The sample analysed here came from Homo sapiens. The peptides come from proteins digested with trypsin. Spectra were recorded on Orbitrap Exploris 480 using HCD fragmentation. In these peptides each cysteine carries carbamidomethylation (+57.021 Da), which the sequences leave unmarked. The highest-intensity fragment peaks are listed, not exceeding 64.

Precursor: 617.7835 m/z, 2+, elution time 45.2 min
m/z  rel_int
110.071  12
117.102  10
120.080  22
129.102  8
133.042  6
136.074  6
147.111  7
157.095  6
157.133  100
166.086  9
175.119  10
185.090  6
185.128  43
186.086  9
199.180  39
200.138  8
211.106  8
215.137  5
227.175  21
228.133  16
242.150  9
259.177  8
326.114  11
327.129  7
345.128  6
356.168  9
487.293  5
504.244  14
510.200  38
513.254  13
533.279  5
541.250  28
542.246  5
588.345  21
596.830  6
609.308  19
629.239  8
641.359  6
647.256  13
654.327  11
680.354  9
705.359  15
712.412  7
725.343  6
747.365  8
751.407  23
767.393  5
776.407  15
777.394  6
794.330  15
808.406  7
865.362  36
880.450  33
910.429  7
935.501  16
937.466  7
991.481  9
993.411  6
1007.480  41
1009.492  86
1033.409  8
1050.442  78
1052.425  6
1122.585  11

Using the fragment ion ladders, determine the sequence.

The precursor sits at m/z 617.7835 with charge 2+, so the neutral mass is 1233.552 Da.

The y ions, taken from the C-terminus, build up from water plus a proton (19.018):
y1 166.086: +147.068 = F
y2 326.114: +160.028 = C(+57.02)
y4 510.200: +184.086 = maybe P + S; order not shown
y5 647.256: +137.056 = H
y6 794.330: +147.074 = F
y7 865.362: +71.032 = A
y8 993.411: +128.049 = Q
y9 1050.442: +57.031 = G
From: last y ion; to: whole peptide (MH+); difference: 184.12 = maybe A + L/I; order not shown

b series (read from the N-terminus; start 1.007, a proton):
b2 185.128: +184.121 = maybe A + L/I; order not shown
b3 242.150: +57.022 = G

What the steps support is <gap 184.121>GQAFH<gap 184.086>CF; they leave the rest open.

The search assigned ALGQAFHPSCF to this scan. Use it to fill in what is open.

Gap 184.121 -> AL (184.121)
Gap 184.086 -> PS (184.085)
Peptide mass: 1233.560 Da (calculated).

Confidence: confident
Peak labels: 166.086: y1 | 326.114: y2 | 510.200: y4 | 647.256: y5 | 794.330: y6 | 865.362: y7 | 993.411: y8 | 1050.442: y9 | 185.128: b2 | 242.150: b3 | 629.239: y5-H2O | 1033.409: y9-NH3 | 157.133: a2 | 356.168: int(AFH) | 110.071: H immonium | 120.080: F immonium | 133.042: C(cam) immonium